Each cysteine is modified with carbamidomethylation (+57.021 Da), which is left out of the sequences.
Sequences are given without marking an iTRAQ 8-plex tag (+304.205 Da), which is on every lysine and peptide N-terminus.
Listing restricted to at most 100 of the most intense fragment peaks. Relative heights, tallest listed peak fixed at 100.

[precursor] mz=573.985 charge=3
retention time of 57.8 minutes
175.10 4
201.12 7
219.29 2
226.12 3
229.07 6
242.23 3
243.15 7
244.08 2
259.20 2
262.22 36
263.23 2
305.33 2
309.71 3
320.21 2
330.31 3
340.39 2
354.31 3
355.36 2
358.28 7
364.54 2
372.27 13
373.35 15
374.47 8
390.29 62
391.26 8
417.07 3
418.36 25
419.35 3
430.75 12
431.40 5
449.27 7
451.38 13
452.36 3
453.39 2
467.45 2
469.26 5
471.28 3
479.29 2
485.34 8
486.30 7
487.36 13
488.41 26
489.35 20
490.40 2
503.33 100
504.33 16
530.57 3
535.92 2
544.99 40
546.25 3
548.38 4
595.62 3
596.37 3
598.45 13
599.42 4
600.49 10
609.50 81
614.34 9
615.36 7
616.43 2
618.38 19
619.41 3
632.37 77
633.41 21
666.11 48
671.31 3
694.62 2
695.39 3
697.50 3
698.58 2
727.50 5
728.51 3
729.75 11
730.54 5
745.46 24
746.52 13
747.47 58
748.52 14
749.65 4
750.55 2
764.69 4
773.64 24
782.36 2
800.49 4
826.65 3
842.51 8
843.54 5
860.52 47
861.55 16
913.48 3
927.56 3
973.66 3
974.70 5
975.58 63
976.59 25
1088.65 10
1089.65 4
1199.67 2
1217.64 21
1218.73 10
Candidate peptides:
1. LAEELDLELQSR | high
PTMs: only the fixed ones
Chemical formula: C67[13C]7H126N19[15N]O26
Calculated monoisotopic mass: 1718.9357 Da
Share of listed intensity explained: 79%
From protein: non-specific serine/threonine protein kinase (Cdc42bpg, D3Z837)
Observed mass: 1718.933 Da
Residues whose order the peaks leave open: A2-E3
Peak assignments: 175.10 y(1)+; 262.22 y(2)+; 372.27 y(3)-H2O+; 373.35 y(6)++; 390.29 y(3)+; 391.26 y(3)+ isotope; 418.36 b(1)+; 419.35 b(1)+ isotope; 430.75 y(7)++; 485.34 y(4)-H2O+; 487.36 y(8)++; 488.41 b(6)++; 503.33 y(4)+; 504.33 y(4)+ isotope; 544.99 b(7)++; 600.49 b(8)-H2O++ or b(3)-H2O+; 609.50 b(8)++; 614.34 y(5)-H2O+; 618.38 b(3)+; 619.41 b(3)+ isotope; 632.37 y(5)+; 633.41 y(5)+ isotope; 666.11 b(9)++; 729.75 b(10)++; 745.46 y(6)+; 746.52 y(6)+ isotope; 747.47 b(4)+; 748.52 b(4)+ isotope; 773.64 b(11)++; 860.52 y(7)+ or b(5)+; 973.66 y(8)+; 975.58 b(6)+; 976.59 b(6)+ isotope; 1088.65 b(7)+; 1089.65 b(7)+ isotope; 1217.64 b(8)+; 1218.73 b(8)+ isotope

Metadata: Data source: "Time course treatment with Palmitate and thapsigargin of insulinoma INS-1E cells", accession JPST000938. The sample was obtained from Rattus rattus. Proteins digested, iTRAQ 8-plex labelled, pooled, fractionated by liquid chromatography (fractions each run separately), analysed by LC-MS/MS on LTQ Orbitrap Velos. Recorded for this sample: material: INS-1E insulinoma cells; strain: INS-1E. The peptides come from proteins digested with trypsin. Acquisition details: instrument LTQ Orbitrap Velos, fragmentation CID. Low-resolution MS/MS; allow 0.5 m/z on fragment masses.